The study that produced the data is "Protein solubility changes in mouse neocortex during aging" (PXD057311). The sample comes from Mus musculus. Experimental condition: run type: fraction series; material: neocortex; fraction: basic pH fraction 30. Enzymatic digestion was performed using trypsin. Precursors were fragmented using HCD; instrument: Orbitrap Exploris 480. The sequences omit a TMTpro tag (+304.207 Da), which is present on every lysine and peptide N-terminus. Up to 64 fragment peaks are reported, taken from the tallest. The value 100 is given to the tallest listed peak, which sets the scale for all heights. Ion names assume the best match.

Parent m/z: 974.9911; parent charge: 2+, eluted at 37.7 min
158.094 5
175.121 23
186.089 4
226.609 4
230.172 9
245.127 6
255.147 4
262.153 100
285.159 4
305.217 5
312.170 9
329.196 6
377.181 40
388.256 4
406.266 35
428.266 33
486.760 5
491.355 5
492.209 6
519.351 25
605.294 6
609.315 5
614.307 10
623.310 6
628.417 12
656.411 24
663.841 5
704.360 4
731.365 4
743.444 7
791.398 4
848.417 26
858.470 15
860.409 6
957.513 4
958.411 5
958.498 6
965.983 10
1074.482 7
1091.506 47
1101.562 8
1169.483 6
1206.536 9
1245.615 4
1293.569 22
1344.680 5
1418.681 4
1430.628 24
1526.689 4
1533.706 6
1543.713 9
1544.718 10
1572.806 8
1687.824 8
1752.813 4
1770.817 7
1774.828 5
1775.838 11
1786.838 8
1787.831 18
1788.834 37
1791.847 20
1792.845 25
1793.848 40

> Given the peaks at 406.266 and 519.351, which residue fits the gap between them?
The step is 113.085; leucine or isoleucine (L/I) has residue mass 113.084 and matches it.

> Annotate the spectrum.
175.12 -> y1 | 262.15 -> y2 | 377.18 -> y3 | 492.21 -> y4 | 605.29 -> y5 | 704.36 -> y6 | 791.40 -> y7 | 848.42 -> y8 | 1091.51 -> y10 | 1206.54 -> y11 | 1293.57 -> y12 | 1430.63 -> y13 | 1543.71 -> y14 | 406.27 -> b1 | 519.35 -> b2 | 656.41 -> b3 | 743.44 -> b4 | 858.47 -> b5 | 1101.56 -> b7 | 1245.62 -> b9 | 623.31 -> b9^2+ | 1344.68 -> b10 | 1572.81 -> b12 | 1687.82 -> b13 | 158.09 -> y1-NH3 | 245.13 -> y2-NH3 | 1074.48 -> y10-NH3 | 1526.69 -> y14-NH3 | 614.31 -> b9-H2O^2+ | 663.84 -> b10-H2O^2+ | 491.36 -> a2 | 628.42 -> a3 | 965.98 -> prec-H2O^2+ | 305.22 -> tag ion | 1544.72 -> y14 isotope

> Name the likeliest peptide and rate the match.
TLHSDNEGSVIDDSR [0.99]

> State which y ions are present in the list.
y1, y2, y3, y4, y5, y6, y7, y8, y10, y11, y12, y13 and y14.

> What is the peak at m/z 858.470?
mz=858.470; ion=b5; description=the first 5 residues (TLHSD), charge 1+

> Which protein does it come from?
AH receptor-interacting protein (Aip, O08915), residues 40 to 54.

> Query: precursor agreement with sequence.
Error in ppm: +11.2 (calculated m/z 974.9802).